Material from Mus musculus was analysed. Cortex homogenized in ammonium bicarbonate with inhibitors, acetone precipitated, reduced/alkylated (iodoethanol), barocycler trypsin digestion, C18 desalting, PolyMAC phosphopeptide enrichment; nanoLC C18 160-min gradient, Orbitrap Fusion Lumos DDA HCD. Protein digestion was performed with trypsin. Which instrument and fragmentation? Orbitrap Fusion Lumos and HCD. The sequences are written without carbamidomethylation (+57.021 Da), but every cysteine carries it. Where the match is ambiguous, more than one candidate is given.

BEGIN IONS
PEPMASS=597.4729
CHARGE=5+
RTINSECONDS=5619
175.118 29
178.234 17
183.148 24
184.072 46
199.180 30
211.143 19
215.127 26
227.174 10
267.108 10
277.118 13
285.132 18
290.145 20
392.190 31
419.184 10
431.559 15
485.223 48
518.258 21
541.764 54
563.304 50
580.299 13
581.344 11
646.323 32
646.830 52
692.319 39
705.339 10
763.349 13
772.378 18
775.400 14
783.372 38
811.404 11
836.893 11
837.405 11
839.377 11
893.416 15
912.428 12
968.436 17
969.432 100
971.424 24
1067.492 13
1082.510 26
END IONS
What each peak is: y1 175.118 | y2 290.145 | y3 419.184 | y4 518.258 | y5 646.323 | y6 783.372 | y6^2 392.190 | y7 912.428 | y8 969.432 | y8^2 485.223 | y9 1082.510 | y9^2 541.764 | y11^2 646.830 | y11^3 431.559 | y15^2 893.416 | b6 692.319 | b7 839.377 | b8 968.436 | b9 1067.492 | PL-28 internal 183.148 | LI-28 internal 199.180 | PL internal 211.143 | LI internal 227.174 | EH internal 267.108 | FE internal 277.118
Best match: DGKDYIFEVMDCSMPLIGEHQVEDR (prob. 0.99)
PTMs: only the fixed ones
Elemental formula: C127H195N33O44S3
Theoretical neutral mass: 2982.3198 Da
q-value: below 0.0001